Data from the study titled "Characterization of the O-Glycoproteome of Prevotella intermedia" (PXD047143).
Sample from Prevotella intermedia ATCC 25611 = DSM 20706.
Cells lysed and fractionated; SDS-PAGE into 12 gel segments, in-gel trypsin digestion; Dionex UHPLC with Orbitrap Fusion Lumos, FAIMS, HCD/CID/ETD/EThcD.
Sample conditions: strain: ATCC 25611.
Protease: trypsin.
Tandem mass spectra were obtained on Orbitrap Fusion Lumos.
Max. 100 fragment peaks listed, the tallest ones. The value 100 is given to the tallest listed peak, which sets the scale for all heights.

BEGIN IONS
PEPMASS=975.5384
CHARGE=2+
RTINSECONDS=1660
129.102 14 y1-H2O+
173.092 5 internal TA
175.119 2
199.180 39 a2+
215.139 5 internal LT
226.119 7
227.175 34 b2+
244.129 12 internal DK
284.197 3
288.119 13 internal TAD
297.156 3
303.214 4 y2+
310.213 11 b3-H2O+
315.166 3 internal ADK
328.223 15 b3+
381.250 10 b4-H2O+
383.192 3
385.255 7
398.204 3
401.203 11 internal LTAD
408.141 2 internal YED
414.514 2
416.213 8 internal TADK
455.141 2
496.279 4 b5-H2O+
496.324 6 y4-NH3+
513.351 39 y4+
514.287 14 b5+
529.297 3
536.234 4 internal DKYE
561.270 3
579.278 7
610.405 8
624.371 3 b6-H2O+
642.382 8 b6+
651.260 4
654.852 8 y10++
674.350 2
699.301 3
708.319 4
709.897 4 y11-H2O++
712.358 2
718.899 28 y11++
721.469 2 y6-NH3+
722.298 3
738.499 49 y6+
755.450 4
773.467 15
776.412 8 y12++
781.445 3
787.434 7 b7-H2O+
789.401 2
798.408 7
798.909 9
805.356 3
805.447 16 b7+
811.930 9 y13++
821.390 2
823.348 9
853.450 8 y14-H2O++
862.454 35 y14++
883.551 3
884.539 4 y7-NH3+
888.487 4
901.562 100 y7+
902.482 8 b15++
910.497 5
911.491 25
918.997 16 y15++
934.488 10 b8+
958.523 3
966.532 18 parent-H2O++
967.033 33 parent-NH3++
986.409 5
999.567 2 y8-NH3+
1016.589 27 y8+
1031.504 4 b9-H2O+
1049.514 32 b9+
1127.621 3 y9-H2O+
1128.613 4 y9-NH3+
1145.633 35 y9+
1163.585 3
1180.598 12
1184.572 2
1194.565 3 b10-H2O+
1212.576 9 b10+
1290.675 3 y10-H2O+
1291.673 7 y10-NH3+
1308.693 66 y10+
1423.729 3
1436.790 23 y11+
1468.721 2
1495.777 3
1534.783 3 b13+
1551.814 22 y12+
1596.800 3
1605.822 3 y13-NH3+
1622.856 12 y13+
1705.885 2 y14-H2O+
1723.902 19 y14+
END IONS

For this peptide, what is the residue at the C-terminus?
Lysine, written K.

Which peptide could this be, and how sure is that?
ILTADKYEDYPKPLRK
Confidence: near certain, 99%

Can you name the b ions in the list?
b2, b3, b5, b6, b7, b8, b9, b10, b13 and b15.

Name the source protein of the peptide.
Lipoprotein (CUC04_07570, A0A2G9II81), residues 102 to 117 (other genes whose proteins hold it: 12).

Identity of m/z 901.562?
The ion y7+ accounts for m/z 901.562: the last 7 residues (YPKPLRK), charge 1+.

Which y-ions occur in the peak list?
y2, y4, y6, y7, y8, y9, y10, y11, y12, y13, y14 and y15.